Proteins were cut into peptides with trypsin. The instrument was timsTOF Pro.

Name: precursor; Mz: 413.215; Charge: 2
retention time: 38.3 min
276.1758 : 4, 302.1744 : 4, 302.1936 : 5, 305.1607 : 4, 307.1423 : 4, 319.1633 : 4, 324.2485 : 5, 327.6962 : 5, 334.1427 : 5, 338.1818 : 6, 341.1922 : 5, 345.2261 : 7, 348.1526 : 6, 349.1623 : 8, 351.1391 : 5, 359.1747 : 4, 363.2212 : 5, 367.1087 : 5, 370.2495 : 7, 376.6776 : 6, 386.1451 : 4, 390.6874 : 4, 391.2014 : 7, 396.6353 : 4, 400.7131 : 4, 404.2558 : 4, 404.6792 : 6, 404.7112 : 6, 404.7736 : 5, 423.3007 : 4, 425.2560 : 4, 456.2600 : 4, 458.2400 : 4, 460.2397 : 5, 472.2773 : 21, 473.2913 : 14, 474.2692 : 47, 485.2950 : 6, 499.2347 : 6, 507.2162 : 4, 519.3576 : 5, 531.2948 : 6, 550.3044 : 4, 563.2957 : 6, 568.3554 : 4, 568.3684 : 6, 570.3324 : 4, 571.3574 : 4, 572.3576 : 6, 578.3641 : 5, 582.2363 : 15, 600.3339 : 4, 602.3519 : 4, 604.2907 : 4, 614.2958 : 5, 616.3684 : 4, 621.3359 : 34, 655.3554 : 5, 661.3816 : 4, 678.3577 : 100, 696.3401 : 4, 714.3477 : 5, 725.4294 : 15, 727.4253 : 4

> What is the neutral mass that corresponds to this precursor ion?
824.415 Da [(m/z − 1.00728) × 2].

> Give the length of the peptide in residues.
A total of 7 residues.

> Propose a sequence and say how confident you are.
FGFEVAR
How sure: 95%

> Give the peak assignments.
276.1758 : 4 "?", 302.1744 : 4 "?", 302.1936 : 5 "?", 305.1607 : 4 "?", 307.1423 : 4 "?", 319.1633 : 4 "?", 324.2485 : 5 "?", 327.6962 : 5 "?", 334.1427 : 5 "internal GFE", 338.1818 : 6 "?", 341.1922 : 5 "?", 345.2261 : 7 "y3", 348.1526 : 6 "?", 349.1623 : 8 "?", 351.1391 : 5 "?", 359.1747 : 4 "?", 363.2212 : 5 "?", 367.1087 : 5 "?", 370.2495 : 7 "?", 376.6776 : 6 "?", 386.1451 : 4 "?", 390.6874 : 4 "?", 391.2014 : 7 "?", 396.6353 : 4 "?", 400.7131 : 4 "?", 404.2558 : 4 "?", 404.6792 : 6 "?", 404.7112 : 6 "?", 404.7736 : 5 "?", 423.3007 : 4 "?", 425.2560 : 4 "?", 456.2600 : 4 "y4-H2O", 458.2400 : 4 "?", 460.2397 : 5 "?", 472.2773 : 21 "?", 473.2913 : 14 "?", 474.2692 : 47 "y4", 485.2950 : 6 "?", 499.2347 : 6 "?", 507.2162 : 4 "?", 519.3576 : 5 "?", 531.2948 : 6 "?", 550.3044 : 4 "?", 563.2957 : 6 "?", 568.3554 : 4 "?", 568.3684 : 6 "?", 570.3324 : 4 "?", 571.3574 : 4 "?", 572.3576 : 6 "?", 578.3641 : 5 "?", 582.2363 : 15 "?", 600.3339 : 4 "?", 602.3519 : 4 "?", 604.2907 : 4 "?", 614.2958 : 5 "?", 616.3684 : 4 "?", 621.3359 : 34 "y5", 655.3554 : 5 "?", 661.3816 : 4 "?", 678.3577 : 100 "y6", 696.3401 : 4 "?", 714.3477 : 5 "?", 725.4294 : 15 "?", 727.4253 : 4 "?"

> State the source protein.
NADH-quinone oxidoreductase subunit B (nuoB, A0A5C6KL06), residues 80 to 86.

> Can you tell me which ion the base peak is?
The peak at m/z 678.3577 is assigned to y6, which represents the last 6 residues (GFEVAR), charge 1+.